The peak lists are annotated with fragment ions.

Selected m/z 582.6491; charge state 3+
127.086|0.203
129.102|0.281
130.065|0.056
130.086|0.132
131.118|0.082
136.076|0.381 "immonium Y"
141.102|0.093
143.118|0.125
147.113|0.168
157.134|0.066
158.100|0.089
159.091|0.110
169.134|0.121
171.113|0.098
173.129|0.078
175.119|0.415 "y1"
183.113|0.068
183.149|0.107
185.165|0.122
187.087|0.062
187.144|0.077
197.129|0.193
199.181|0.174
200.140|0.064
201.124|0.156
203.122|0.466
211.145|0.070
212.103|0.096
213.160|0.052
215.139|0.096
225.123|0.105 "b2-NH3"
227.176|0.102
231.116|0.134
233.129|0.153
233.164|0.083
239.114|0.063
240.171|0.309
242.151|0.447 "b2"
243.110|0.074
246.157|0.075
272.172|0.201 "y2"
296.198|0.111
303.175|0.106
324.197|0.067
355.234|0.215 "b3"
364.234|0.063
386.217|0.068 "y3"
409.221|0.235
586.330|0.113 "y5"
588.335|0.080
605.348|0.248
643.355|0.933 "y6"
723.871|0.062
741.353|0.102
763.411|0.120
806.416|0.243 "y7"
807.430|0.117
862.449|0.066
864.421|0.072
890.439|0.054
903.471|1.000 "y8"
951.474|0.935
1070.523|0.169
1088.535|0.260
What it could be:
1) IQIVFQNPYGSLNPR (99%)
Mods: none
Elemental formula: C80H124N22O22
Theoretical neutral mass: 1744.9261 Da
Cleavages seen: 9 of 14
Residues whose order the peaks leave open: I1-Q2, V4-N7, S11-L12

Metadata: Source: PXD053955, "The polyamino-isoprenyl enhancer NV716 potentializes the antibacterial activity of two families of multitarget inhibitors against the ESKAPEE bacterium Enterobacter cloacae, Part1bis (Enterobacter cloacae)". The material is from Enterobacter cloacae. Conditions of this sample: strain: ATCC 23355; material: cell lysate; extract: streptavidin enrichment of click-labelled proteins. The digesting enzyme was trypsin. The experiment used Q Exactive Plus as its mass spectrometer. The software merged each recognised isotope cluster into one peak at charge 1.